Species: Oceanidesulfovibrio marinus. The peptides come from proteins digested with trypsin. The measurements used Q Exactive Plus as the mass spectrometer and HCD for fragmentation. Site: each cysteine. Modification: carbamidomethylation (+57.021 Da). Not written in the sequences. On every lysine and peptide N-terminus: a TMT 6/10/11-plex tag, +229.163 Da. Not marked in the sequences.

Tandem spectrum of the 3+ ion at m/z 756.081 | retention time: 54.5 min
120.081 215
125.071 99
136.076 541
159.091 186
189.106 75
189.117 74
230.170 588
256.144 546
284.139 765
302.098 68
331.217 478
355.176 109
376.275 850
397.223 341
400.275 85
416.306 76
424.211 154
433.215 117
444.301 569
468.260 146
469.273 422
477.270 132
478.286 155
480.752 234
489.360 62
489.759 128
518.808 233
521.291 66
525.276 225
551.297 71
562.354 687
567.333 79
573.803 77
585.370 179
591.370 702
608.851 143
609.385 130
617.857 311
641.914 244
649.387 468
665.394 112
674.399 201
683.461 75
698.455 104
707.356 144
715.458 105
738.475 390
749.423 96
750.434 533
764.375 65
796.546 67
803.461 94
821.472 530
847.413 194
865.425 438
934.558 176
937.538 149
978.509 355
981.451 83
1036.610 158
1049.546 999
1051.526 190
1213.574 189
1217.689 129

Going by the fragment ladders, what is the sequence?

For the precursor at m/z 756.081 in charge state 3+, the neutral mass is 2265.221 Da.

y ladder, read from the C-terminal end, beginning with water plus a proton (19.018):
y1 376.275: +357.257 = K(+229.16)
y2 562.354: +186.079 = W
y3 649.387: +87.033 = S
y4 750.434: +101.047 = T
y5 821.472: +71.038 = A
y6 934.558: +113.086 = L/I
y8 1217.689: +283.131 = perhaps P + W (order unknown)
Step from the final y ion to the whole peptide (MH+): 1048.54 = an unread stretch

b-ion ladder, read starting at the N-terminus, from a single proton (1.007):
b2 521.291: +520.284 = perhaps Q + Y, after taking off the terminal +229.16 (order unknown)
b 707.356: +186.065 = perhaps W, or A + D, or E + G (order unknown)
b 764.375: +57.019 = G
b 865.425: +101.050 = T
b 978.509: +113.084 = L/I
b 1049.546: +71.037 = A

Combined: [520.284][186.065]GTLA[283.131]LATSWK. These steps give only the mass of each gap. L is written for L/I.

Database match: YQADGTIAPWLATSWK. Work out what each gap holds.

Gap 520.284 -> [TMT6plex]-YQ (520.285)
Gap 186.065 -> AD (186.064)
Gap 283.131 -> PW (283.132)
Whole peptide: calculated 2265.220 Da, measured 2265.221.

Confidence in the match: 0.99
Marked peaks:
ion	m/z
b8	1049.546
y1	376.275
y2	562.354
whole tag	230.170
imm Y	136.076
y4	750.434
y5	821.472
y3	649.387
b6	865.425
b7	978.509
int(PWL)	397.223
b6-18	847.413
imm W	159.091
y6	934.558
int(IAPW)	468.260
b4	707.356
y8	1217.689
int(APW)	355.176
y5-18	803.461
b2	521.291
b5	764.375